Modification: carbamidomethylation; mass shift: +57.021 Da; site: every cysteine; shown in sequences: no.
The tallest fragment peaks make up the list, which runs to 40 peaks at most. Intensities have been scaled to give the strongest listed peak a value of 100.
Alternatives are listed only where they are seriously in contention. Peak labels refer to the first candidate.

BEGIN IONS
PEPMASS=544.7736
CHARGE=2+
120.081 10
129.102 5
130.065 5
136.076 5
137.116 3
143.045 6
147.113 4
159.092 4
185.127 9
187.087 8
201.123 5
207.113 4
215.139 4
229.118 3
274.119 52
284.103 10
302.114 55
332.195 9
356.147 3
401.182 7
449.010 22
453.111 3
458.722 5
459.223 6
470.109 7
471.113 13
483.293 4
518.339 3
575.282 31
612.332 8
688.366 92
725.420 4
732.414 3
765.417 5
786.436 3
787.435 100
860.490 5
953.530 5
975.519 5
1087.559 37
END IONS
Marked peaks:
185.127,y1
332.195,y2
575.282,y4
688.366,y5
787.435,y6
302.114,b2
401.182,b3
284.103,b2-H2O
274.119,a2
120.081,F immonium
159.092,W immonium
Candidate: DWVLNEFR[+10.0083]
Match confidence: 99%
Modifications: a heavy SILAC label on R8
Formula: C44[13C]6H71N9[15N]4O14
Calculated monoisotopic mass: 1087.5326 Da
Mass error: +0.0 ppm
Cleavages seen: 5 of 7
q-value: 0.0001
Source protein: Probable ATP-dependent RNA helicase DDX17 (DDX17, Q92841)
Taxon: Homo sapiens
Measured neutral mass: 1087.533 Da

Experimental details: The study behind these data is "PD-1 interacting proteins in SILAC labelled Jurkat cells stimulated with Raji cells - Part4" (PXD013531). Species: Homo sapiens. Sample details: strain: Jurkat T cells with heavy-labelled Raji B cells; material: PD-1-OST affinity-purified complexes from cell lysate; extract: Strep-Tactin affinity purification. The proteins were cleaved with trypsin. The instrument in this experiment was Orbitrap Fusion Lumos. Where isotope peaks gave a fragment's charge, it was converted to its singly charged m/z.